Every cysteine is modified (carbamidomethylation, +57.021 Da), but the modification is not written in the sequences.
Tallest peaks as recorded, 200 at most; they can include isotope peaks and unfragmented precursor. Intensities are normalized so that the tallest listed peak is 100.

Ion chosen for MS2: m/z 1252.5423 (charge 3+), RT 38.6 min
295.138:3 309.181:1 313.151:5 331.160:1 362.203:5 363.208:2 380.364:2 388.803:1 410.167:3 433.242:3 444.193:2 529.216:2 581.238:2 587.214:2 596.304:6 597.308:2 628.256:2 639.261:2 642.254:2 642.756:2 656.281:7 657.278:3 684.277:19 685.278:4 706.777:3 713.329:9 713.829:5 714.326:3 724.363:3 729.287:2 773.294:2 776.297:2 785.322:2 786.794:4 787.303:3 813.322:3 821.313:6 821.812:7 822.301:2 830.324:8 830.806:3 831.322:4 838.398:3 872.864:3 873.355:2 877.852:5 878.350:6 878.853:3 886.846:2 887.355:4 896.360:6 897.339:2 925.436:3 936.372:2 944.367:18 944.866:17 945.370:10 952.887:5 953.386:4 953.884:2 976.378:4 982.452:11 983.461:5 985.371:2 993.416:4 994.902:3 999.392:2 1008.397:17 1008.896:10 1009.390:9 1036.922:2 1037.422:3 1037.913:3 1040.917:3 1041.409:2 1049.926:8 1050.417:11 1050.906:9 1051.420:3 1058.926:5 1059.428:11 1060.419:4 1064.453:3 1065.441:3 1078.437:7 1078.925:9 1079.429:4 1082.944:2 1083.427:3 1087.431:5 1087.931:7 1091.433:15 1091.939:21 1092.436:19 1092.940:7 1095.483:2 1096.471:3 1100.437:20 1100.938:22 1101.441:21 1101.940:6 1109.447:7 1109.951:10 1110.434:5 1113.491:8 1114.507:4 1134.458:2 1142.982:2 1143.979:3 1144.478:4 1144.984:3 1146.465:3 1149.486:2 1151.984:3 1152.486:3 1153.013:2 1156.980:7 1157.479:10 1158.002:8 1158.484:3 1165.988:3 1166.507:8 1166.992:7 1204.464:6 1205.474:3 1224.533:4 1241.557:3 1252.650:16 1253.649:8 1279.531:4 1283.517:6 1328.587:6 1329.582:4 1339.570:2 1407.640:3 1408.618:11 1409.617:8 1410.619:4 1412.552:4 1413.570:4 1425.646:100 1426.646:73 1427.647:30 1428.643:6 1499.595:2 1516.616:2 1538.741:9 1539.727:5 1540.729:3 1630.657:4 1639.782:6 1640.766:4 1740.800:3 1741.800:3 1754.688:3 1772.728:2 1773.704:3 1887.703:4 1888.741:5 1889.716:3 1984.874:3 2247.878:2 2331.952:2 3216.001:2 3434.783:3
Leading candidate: MVDSNHPDYSHECSIDQTTIPSQMGSNQYASQK (very strong, 99%)
Chemical formula: C154H235N45O59S3 | Monoisotopic mass: 3754.5934 Da | Precursor mass error: +3.1 ppm | Matched intensity: 66% | Neutral mass: 3754.605 Da
Fragment assignments:
ion	m/z
y3+ +SQK	362.203
y4+ +A	433.242
y5+ +Y	596.304
y6+ +Q	724.363
y7+ +N	838.398
y8+ +S	925.436
y9+ +G	982.452
y10+ +M	1113.491
y11+ +Q	1241.557
y12+ +S	1328.587
y13+ +P	1425.646
y13++	713.329
y14+ +I	1538.741
y15+ +T	1639.782
y16+ +T	1740.800
b6+	684.277
b8+ +PD	896.360
b9+ +Y	1059.428
b10+ +S	1146.465
b11+ +H	1283.517
b11++	642.254
b12+ +E	1412.552
b12++	706.777
b13++ +C	786.794
b14++ +S	830.324
b15+ +I	1772.728
b15++	886.846
b16+ +D	1887.703
b16++	944.367
b17++ +Q	1008.397
b18++ +T	1058.926
b19++ +T	1109.447
b20++ +I	1165.988
b27++	1516.616
y10-H2O+	1095.483
y10-NH3+	1096.471
y11-NH3+	1224.533
y12-NH3++	656.281
y13-H2O+	1407.640
y13-NH3+	1408.618
b5-H2O+	529.216
b14-H2O++	821.313
b15-H2O+	1754.688
b15-H2O++	877.852
b17-H2O++	999.392
b18-H2O++	1049.926
b19-H2O++	1100.437
b20-H2O++	1156.980
internal-PSQ-H2O	295.138
internal-PSQ	313.151
internal-QTT	331.160
internal-PSQM	444.193
internal-PDYSHE	729.287
y3+ 13C	363.208
y5+ 13C	597.308
b11++ 13C	642.756
b6+ 13C	685.278
y13++ 13C	713.829
y13++ 13C2	714.326
b13++ 13C	787.303
b14-H2O++ 13C	821.812
b15-H2O++ 13C	878.350
b15-H2O++ 13C2	878.853
b15++ 13C	887.355
b16++ 13C	944.866
b16++ 13C2	945.370
y9+ 13C	983.461
b17++ 13C	1008.896
b17++ 13C2	1009.390
b19-H2O++ 13C	1100.938
b19-H2O++ 13C2	1101.441
b19-H2O++ 13C3	1101.940
b19++ 13C	1109.951
b20-H2O++ 13C	1157.479
y12+ 13C	1329.582
y13-NH3+ 13C	1409.617
y13-NH3+ 13C2	1410.619
y13+ 13C	1426.646
y13+ 13C2	1427.647
y13+ 13C3	1428.643
y16+ 13C	1741.800

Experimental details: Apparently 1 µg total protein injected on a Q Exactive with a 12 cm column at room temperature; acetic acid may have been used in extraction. Enzyme used for proteolysis: trypsin. The experiment used HCD for fragmentation.